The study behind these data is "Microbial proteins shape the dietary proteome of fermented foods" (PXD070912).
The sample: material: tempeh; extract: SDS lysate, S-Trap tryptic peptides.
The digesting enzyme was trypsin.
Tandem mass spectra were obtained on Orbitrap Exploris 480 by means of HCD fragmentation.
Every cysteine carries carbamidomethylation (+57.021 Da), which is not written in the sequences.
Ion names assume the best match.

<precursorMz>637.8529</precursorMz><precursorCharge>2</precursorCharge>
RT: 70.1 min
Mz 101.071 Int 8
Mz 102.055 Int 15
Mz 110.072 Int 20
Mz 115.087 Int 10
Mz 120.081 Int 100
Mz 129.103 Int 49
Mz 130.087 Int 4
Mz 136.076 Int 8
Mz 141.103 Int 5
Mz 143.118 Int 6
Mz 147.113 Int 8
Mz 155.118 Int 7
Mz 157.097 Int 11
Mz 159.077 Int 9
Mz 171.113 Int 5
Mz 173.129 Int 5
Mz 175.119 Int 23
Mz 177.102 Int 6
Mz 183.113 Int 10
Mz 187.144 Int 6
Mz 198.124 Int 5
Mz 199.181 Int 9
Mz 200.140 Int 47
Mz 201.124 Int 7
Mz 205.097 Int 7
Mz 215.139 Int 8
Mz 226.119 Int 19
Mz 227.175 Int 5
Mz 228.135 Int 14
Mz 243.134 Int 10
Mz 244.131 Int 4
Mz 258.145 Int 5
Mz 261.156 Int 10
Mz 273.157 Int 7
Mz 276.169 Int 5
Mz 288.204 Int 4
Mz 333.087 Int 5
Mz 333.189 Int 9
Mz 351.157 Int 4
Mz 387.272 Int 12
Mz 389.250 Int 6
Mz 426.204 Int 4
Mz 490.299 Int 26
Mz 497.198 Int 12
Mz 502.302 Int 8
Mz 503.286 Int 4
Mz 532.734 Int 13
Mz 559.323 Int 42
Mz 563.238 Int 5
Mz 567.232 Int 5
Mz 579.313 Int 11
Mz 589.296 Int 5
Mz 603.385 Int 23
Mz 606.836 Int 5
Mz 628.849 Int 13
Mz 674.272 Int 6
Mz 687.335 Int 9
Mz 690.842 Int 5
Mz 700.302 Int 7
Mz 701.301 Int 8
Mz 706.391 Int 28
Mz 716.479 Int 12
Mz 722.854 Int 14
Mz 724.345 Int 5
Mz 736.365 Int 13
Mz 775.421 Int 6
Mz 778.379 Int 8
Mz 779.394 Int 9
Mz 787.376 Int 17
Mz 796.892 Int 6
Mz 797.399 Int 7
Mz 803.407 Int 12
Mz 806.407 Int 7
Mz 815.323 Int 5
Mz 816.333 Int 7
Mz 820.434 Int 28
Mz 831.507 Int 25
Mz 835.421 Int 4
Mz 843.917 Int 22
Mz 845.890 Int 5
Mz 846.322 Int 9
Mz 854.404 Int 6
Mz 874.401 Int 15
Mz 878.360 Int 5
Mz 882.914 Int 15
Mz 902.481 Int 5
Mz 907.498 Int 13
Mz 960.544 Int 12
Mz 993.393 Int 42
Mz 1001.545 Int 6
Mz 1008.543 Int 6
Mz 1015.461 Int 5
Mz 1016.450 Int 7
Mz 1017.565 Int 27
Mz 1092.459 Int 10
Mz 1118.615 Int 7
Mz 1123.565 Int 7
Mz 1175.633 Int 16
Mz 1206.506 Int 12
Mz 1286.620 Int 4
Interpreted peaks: -
Proposed peptide: none found
Seems to contain ions of: NILEASYDTKFEEINK/3 at m/z 638.66, with y(1) = 147.11, b(2) = 228.14, y(2) = 261.16, y(4) = 503.29, y(6) = 779.39, y(8) = 1008.54, y(9) = 1123.57, y(10) = 1286.62